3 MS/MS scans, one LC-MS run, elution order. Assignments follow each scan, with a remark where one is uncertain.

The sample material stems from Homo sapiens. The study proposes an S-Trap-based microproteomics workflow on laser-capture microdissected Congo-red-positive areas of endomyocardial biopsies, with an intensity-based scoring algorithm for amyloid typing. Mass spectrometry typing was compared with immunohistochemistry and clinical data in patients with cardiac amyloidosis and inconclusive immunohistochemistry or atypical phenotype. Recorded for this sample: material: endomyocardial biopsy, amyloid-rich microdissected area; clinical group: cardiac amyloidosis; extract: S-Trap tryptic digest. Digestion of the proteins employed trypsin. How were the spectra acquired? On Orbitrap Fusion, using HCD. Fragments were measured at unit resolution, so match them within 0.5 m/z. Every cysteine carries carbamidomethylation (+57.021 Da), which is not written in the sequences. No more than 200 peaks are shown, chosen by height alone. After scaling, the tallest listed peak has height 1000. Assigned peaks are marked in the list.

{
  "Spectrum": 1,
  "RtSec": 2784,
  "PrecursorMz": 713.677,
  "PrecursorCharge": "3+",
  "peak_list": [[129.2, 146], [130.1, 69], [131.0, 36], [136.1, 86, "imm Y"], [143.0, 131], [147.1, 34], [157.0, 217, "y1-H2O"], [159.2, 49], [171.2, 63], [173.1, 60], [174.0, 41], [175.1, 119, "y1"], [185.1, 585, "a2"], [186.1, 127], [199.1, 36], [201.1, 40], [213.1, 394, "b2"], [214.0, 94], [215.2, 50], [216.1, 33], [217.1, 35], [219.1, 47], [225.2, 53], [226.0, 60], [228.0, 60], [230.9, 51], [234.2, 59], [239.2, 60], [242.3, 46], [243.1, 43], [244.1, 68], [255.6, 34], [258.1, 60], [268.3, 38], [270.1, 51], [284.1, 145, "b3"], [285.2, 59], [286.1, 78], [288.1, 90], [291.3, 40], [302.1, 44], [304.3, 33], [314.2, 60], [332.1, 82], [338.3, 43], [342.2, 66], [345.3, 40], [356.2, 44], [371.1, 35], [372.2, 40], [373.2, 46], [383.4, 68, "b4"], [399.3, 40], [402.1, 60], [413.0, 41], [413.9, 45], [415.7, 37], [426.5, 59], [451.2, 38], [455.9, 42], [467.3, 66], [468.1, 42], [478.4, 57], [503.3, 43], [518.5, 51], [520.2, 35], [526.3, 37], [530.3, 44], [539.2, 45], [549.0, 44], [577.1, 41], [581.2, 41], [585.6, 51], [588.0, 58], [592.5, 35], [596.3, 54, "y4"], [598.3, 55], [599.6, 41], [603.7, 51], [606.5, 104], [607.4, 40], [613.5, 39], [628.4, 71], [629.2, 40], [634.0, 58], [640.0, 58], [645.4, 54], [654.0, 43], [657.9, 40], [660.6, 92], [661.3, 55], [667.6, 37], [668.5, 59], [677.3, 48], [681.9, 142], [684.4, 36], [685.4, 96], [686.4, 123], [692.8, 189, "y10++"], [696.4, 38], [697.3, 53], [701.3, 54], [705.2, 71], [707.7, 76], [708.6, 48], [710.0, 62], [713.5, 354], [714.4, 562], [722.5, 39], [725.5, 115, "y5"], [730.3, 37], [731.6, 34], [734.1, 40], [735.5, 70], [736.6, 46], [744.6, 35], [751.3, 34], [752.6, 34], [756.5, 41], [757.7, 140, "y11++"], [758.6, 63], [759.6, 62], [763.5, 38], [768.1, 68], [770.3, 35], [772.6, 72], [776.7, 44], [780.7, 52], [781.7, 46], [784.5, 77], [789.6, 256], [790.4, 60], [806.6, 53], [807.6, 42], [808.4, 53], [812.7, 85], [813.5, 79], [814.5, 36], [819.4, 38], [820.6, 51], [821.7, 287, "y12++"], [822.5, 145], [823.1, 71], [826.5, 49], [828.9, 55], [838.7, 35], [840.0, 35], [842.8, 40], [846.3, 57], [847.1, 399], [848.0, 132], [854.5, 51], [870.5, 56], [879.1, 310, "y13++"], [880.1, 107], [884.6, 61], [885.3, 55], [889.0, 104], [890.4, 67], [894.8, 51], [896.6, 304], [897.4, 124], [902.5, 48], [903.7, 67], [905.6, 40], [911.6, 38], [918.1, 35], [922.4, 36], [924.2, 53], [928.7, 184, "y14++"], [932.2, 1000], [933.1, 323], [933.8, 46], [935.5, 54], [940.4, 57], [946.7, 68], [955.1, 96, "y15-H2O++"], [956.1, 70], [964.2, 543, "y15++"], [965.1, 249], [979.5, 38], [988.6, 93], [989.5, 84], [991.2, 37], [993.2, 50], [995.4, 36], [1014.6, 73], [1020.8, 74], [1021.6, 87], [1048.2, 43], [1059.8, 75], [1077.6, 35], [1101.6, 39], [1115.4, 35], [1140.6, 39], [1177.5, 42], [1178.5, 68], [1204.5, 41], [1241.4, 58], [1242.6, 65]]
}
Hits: {"VLAVN[Deamidated]QENERLM[Oxidation]EEYER": "55%", "VLAVNQ[Deamidated]ENERLM[Oxidation]EEYER": "20%", "VLAVNQEN[Deamidated]ERLM[Oxidation]EEYER": "15%"}
These differ only in where the modification sits.

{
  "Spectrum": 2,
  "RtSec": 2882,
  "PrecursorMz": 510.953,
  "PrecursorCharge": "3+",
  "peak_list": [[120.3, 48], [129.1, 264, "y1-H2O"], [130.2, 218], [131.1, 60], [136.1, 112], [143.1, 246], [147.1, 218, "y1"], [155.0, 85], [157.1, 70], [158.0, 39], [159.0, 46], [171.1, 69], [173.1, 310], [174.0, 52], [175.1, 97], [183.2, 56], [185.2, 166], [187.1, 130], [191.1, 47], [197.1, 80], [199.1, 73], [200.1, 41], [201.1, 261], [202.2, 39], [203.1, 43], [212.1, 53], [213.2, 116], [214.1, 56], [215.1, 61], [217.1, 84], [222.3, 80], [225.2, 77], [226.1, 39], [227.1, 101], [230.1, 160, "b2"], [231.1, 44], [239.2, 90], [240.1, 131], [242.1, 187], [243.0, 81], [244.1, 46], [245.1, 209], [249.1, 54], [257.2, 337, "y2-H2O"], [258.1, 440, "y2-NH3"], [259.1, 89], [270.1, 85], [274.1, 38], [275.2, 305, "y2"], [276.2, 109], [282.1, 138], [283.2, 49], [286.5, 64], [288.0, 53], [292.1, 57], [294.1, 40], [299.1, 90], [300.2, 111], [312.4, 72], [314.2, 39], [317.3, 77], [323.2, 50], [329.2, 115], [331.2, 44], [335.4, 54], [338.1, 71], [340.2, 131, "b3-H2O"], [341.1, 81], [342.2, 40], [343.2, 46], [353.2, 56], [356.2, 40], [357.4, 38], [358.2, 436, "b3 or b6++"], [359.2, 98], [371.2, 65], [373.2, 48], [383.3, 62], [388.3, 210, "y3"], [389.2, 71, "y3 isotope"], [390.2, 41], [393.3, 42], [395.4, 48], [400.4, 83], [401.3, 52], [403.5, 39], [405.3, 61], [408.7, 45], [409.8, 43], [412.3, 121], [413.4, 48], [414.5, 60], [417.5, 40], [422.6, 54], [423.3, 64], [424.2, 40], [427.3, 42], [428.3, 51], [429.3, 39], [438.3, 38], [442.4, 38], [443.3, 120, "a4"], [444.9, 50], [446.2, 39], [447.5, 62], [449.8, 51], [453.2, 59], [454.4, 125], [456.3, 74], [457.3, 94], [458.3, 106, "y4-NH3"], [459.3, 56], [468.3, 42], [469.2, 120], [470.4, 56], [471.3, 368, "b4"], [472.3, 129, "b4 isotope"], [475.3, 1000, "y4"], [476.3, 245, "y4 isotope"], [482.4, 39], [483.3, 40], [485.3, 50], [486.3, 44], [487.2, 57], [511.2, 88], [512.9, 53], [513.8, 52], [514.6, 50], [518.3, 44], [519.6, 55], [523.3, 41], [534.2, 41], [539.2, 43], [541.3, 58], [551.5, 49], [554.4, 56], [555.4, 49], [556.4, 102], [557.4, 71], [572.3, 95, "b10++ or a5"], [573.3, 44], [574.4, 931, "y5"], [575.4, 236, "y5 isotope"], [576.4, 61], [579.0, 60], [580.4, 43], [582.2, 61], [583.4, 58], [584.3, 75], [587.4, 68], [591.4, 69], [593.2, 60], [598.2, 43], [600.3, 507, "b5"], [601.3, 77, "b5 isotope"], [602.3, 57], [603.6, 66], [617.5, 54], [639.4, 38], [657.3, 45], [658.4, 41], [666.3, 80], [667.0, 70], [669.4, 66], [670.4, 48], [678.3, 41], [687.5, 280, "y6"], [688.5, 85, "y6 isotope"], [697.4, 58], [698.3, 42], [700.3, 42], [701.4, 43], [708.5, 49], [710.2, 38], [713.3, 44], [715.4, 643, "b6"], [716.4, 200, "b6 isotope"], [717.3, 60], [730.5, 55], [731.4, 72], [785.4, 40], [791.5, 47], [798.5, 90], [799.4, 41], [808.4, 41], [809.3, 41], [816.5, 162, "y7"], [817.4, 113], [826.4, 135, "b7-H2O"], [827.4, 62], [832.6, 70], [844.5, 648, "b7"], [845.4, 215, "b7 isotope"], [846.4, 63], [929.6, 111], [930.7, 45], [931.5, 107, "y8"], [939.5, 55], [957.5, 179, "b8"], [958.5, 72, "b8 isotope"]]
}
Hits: {"SK[Methyl]QLEDELVSLQK": "85%"}

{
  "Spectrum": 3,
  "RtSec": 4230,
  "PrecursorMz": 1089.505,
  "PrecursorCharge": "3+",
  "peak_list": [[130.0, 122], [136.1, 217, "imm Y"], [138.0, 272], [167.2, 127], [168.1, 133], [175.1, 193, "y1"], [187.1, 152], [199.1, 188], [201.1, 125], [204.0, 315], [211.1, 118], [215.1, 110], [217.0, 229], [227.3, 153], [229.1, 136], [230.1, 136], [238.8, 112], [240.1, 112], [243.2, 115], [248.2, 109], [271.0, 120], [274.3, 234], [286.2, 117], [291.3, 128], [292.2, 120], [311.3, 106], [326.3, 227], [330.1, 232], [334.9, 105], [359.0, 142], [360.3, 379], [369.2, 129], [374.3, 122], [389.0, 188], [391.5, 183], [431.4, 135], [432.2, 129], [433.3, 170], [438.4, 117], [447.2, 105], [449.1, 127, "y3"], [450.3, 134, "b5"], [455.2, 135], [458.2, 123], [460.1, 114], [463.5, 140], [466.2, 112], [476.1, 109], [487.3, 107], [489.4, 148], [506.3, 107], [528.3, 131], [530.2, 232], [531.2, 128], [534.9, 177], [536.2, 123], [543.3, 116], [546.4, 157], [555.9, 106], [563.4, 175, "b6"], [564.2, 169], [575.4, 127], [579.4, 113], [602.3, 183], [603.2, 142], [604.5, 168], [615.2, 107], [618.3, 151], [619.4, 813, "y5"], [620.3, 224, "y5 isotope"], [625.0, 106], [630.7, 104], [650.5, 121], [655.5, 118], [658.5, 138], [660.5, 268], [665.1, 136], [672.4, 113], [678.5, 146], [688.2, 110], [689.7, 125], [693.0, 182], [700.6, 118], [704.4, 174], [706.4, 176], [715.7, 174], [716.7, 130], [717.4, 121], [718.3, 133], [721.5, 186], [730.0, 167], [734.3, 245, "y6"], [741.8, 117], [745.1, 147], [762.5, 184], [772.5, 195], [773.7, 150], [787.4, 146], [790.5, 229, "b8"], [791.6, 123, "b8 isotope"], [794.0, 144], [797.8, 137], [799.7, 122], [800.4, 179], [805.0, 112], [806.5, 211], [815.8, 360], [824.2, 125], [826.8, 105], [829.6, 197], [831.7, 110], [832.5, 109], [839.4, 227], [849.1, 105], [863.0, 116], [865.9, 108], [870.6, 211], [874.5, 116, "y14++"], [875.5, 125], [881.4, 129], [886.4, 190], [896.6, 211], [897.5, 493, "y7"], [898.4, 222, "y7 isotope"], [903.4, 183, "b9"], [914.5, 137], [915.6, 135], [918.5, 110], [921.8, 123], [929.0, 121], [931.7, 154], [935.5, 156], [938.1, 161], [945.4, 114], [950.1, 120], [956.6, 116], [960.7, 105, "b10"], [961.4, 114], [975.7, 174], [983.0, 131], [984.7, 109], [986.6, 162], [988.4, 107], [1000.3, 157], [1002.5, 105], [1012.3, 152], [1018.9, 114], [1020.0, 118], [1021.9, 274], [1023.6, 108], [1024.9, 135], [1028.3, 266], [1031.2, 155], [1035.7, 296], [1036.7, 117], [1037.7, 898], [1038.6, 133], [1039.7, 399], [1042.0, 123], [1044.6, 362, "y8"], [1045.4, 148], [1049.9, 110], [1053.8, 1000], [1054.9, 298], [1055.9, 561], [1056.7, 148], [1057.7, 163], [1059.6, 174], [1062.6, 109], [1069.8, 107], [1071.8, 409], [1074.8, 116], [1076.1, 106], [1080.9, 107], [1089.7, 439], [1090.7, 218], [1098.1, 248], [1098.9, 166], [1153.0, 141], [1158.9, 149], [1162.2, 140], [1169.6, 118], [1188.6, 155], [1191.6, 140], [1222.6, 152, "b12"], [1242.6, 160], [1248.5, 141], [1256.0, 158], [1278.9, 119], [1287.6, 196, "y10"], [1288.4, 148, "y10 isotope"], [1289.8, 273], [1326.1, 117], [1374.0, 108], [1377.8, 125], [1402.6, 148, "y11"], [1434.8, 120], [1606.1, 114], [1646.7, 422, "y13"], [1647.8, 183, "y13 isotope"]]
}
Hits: {"TAGYGINILGM[Oxidation]DPLSTPFDNEFYN[Deamidated]GLCNR": "80%", "TAGYGINILGM[Oxidation]DPLSTPFDNEFYNGLCN[Deamidated]R": "5%"}
These differ only in where the modification sits.